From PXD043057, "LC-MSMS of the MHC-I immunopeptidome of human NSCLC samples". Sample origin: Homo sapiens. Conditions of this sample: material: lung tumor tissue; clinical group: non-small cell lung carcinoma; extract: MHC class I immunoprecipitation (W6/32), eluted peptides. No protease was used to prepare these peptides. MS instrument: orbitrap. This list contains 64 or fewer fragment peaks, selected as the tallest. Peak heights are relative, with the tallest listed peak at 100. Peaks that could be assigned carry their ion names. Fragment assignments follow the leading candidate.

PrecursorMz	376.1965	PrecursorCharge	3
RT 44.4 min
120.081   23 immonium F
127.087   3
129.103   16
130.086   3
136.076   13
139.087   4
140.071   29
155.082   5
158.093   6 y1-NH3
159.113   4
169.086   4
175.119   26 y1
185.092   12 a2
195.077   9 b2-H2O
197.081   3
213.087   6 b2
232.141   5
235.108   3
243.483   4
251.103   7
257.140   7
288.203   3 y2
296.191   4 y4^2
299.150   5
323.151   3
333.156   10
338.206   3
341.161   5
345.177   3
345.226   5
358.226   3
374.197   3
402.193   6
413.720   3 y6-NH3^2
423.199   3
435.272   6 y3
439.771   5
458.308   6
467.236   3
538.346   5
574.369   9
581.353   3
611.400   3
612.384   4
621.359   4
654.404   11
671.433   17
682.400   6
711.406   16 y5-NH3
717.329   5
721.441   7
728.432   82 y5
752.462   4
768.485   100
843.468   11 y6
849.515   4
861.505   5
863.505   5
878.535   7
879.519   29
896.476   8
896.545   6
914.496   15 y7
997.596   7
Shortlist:
1. [Gln->pyro-Glu]-QTADHRFLR (prob. 0.99)
Mods: cyclisation to pyroglutamate on the N-terminus | Chemical formula: C49H75N17O14 | Monoisotopic mass: 1125.5679 Da | Error: -0.2 ppm | From protein: Fascin (FSCN1, Q16658) | Protein positions: 189-197 | Species: Homo sapiens | Residues whose order the peaks leave open: Q1-T2
Another precursor seems to contribute: ETQPGRLLGR [z=3] - y2 232.141; y3 345.226; y4 458.308; y6 671.433; y7 768.485; y8 896.545; y9 997.596